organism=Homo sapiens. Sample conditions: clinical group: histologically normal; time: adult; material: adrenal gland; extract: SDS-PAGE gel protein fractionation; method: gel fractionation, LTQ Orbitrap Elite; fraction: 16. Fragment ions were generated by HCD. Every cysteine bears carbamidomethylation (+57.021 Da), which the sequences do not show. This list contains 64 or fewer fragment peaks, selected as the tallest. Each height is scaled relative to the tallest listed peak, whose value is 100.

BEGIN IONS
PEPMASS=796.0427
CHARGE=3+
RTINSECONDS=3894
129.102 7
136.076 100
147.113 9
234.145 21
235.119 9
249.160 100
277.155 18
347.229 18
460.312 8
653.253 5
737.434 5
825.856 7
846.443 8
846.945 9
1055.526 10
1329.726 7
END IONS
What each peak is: y1 at 147.113 | y2 at 234.145 | y3 at 347.229 | y4 at 460.312 | b2 at 277.155 | y1-H2O at 129.102 | a2 at 249.160 | internal PH at 235.119 | imm. Y at 136.076
Potential peptides: {"YISDDTPHQSYDNLNYILSK": "90%"}
Elemental formula: C106H156N26O37 | Calculated monoisotopic mass: 2385.1125 Da | Precursor mass error: -2.6 ppm | Bonds covered: 5 of 19 | From protein: 3 beta-hydroxysteroid dehydrogenase/Delta 5-->4-isomerase type 2 (HSD3B2, P26439) | Location: 254-273 | Species: Homo sapiens | Residues the ladder does not order: Y1-I2, S3-Y16